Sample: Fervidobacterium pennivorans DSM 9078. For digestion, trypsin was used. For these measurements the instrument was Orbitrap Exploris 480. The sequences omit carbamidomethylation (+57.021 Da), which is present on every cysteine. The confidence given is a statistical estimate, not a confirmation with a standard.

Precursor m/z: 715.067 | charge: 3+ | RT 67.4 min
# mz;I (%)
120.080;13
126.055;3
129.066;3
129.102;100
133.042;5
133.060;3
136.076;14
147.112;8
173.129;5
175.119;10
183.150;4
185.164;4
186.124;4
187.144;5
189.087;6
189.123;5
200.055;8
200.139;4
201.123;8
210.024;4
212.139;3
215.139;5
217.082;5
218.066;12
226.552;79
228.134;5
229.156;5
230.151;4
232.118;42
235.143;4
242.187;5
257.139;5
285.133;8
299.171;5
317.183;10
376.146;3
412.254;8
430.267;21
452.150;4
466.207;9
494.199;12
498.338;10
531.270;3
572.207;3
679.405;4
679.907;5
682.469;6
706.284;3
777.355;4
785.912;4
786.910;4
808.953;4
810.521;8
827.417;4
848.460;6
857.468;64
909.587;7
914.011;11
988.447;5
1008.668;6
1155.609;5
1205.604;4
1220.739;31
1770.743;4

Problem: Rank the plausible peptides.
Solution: STKIPGSDHPDVVQALPLLR (99%)

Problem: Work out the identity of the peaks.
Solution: 175.119 is y1, 189.087 is b2, 299.171 is b3-H2O, 317.183 is b3, 412.254 is b4-H2O, 430.267 is b4, 494.199 is int PGSDH, 498.338 is y4, 679.405 is y12²⁺, 679.907 is y12²⁺ iso1, 682.469 is y6, 808.953 is y15²⁺, 810.521 is y7, 848.460 is y16-H2O²⁺, 857.468 is y16²⁺, 909.587 is y8, 914.011 is y17²⁺, 1008.668 is y9, 1220.739 is y11

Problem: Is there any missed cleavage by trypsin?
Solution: It contains 1, located after K3.

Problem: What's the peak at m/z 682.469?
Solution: The signal at m/z 682.469 is annotated y6: the last 6 residues (ALPLLR), charge 1+.